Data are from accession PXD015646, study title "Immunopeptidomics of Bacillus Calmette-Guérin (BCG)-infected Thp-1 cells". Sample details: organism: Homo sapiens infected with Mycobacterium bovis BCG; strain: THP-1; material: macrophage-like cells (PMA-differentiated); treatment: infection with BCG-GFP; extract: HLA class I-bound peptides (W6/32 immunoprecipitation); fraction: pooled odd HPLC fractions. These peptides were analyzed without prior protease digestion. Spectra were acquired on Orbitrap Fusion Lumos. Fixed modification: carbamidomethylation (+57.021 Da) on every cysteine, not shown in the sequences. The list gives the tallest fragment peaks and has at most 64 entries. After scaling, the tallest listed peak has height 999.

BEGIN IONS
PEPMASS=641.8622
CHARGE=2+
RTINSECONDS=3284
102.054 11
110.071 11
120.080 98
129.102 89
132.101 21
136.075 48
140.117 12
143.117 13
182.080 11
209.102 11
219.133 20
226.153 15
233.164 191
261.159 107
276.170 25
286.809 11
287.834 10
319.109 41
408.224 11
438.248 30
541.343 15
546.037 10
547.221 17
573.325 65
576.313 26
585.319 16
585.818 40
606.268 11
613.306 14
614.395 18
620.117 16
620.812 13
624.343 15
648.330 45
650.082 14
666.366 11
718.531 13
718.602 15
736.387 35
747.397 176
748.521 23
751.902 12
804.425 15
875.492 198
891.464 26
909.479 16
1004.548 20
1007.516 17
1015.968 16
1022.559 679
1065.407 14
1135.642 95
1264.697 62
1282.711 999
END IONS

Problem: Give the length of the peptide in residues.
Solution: 11 amino acid residues.

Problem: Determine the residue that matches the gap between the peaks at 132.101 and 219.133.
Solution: The spacing comes out at 87.032. That corresponds to serine (S), residue mass 87.032.

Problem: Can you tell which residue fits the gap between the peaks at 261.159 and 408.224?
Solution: A gap of 147.065 fits phenylalanine (F), residue mass 147.068.

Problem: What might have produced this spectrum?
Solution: FLFKVRESGSL (99%)

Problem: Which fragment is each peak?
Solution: parent+ 1282.711, y9+ 1022.559, y8+ 875.492, a2+ 233.164, y7+ 747.397, b2+ 261.159, Imm-F 120.080, y10+ 1135.642, y6+ 648.330, y8++ 438.248, b10++ 576.313, int. FK 276.170, y1+ 132.101, y9-H2O+ 1004.548, y2+ 219.133, b3+ 408.224, Imm-E 102.054

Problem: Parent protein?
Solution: Tyrosine-protein phosphatase non-receptor type 2 (PTPN2, P17706, Homo sapiens), residues 195 to 205; number of other genes with the same peptide: 1.

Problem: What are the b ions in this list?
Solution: b2, b3 and b10.